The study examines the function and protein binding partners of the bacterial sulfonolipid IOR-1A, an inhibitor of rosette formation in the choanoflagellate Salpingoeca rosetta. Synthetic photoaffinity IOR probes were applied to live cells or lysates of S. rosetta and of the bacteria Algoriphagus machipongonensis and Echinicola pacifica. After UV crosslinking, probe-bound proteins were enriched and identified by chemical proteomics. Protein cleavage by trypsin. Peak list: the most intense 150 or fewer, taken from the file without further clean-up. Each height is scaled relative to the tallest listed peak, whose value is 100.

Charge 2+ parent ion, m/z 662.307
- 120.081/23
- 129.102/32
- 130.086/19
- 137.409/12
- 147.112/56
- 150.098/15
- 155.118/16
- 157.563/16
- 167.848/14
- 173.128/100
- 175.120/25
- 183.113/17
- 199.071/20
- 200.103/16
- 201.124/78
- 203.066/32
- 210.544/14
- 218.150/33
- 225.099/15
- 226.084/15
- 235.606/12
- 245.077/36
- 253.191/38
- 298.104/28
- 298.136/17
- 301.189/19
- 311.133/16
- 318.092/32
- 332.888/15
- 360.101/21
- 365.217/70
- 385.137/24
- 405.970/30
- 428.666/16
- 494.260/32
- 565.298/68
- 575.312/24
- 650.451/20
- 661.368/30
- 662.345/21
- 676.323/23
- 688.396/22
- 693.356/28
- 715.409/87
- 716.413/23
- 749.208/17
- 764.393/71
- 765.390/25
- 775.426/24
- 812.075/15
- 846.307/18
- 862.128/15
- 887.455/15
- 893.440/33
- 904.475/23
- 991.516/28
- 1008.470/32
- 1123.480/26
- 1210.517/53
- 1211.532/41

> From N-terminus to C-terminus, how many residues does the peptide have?
It has 12 residues.

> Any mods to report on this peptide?
No reportable modification.

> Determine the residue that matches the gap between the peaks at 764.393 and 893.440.
The spacing comes out at 129.047. That corresponds to glutamate (E), residue mass 129.043.

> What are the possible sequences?
LSDDEAQAEFAK 99%

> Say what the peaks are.
147.112  y1
218.150  y2
365.217  y3
494.260  y4
565.298  y5
693.356  y6
764.393  y7
893.440  y8
1008.470  y9
1123.480  y10
1210.517  y11
201.124  b2
129.102  y1-H2O
130.086  y1-NH3
676.323  y6-NH3
183.113  b2-H2O
298.136  b3-H2O
173.128  a2
200.103  internal-AQ
203.066  internal-SD
245.077  internal-DE
318.092  internal-SDD
360.101  internal-DDE
120.081  imm. F
765.390  y7 iso1

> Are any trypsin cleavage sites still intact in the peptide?
It has none.

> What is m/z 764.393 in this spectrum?
It is y7 at m/z 764.393: the last 7 residues (AQAEFAK), charge 1+.

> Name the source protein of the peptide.
EF-hand domain-containing protein (PTSG_00602, F2TWY3, Salpingoeca rosetta), residues 289 to 300.